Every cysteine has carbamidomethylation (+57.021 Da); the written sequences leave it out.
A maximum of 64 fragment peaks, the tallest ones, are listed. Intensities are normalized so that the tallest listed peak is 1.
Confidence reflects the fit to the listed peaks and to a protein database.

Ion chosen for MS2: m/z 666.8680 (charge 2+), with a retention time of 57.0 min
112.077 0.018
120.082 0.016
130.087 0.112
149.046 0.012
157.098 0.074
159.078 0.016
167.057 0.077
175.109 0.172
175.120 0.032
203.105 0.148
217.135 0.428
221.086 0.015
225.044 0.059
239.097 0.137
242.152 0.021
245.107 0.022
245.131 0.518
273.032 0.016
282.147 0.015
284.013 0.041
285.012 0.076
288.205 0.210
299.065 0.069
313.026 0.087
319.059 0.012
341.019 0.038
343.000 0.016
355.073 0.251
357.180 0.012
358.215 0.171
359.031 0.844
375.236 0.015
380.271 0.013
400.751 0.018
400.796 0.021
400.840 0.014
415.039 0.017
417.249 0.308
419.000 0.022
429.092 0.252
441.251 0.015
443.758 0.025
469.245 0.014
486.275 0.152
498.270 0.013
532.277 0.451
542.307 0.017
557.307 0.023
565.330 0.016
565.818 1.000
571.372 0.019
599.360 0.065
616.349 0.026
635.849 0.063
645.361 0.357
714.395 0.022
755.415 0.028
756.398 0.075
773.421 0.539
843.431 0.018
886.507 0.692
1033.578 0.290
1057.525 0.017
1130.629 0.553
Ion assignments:
565.818  y9++
886.507  y7
1130.629  y9
773.421  y6
245.131  internal PF
532.277  y4
217.135  internal PF-CO
645.361  y5
417.249  y3
1033.578  y8
288.205  y2
175.109  a2
358.215  internal PFL
486.275  internal PFLQ
203.105  b2
756.398  y6-NH3
599.360  internal PFLQL
175.120  y1
755.415  y6-H2O
616.349  y10++
443.758  y7++
557.307  y9-NH3++
242.152  internal LQ
542.307  b5-H2O
120.082  immonium F
282.147  b3-H2O
357.180  internal QLN[+0.9840]
Candidate sequences:
  TTPFLQLN[+0.9840]EIR: 0.99
Modifications: deamidation on N8
Chemical formula: C60H97N15O19
Calculated mass: 1331.7085 Da
Backbone bonds with an ion: 10 of 10
Protein's organism: Homo sapiens
Neutral mass: 1331.721 Da
Stretches of unproven order: none

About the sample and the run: Sample organism: Homo sapiens. Proteins were proteolysed with trypsin. Fragmented using HCD.